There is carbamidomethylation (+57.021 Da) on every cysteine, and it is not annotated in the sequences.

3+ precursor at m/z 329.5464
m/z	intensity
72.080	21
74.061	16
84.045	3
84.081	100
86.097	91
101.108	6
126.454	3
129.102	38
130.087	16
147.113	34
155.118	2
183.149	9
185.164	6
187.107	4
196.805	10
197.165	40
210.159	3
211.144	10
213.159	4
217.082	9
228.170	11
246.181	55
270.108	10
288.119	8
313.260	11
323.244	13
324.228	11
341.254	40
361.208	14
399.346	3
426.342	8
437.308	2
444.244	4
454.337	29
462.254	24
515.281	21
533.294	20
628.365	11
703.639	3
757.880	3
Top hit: KVLLATDVK (0.99)
Molecular formula: C45H83N11O13
Mass error: +0.2 ppm
Explained intensity: 89%
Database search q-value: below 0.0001
Species: Sordaria macrospora
Order not shown by the fragments: K1-V2
Matched peaks:
  72.080 Imm-V
  74.061 y1²⁺
  84.081 Imm-K-NH3
  86.097 Imm-L/I
  101.108 a1
  129.102 y1-H2O
  130.087 y1-NH3
  147.113 y1
  185.164 internal VL-CO
  210.159 b2-H2O
  211.144 b2-NH3
  213.159 internal VL
  217.082 internal TD
  228.170 b2
  246.181 y2
  270.108 internal ATD-H2O
  288.119 internal ATD
  313.260 a3
  323.244 b3-H2O
  324.228 b3-NH3
  341.254 b3
  361.208 y3
  426.342 a4
  437.308 b4-NH3
  444.244 y4-H2O
  454.337 b4
  462.254 y4
  515.281 y5-H2O
  533.294 y5
  628.365 y6-H2O

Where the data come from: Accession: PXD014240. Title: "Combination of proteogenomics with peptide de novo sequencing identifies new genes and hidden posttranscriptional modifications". The sample material stems from Sordaria macrospora. Proteogenomics study refining the genome annotation of the model fungus Sordaria macrospora by combining database searches, six-frame translation and de novo peptide sequencing. Wild-type mycelium was grown in different media (BMM, CM, SWG) and for different times (2 to 7 days) to cover developmental and physiological states, including detection of A-to-I RNA editing events. Sample conditions: strain: R19027 (wild type); genotype: wild type; genome: PRJNA391581; material: mycelium; time: 7 days; medium: BMM liquid medium; method: trypsin digestion, pH 8. For digestion, trypsin was used.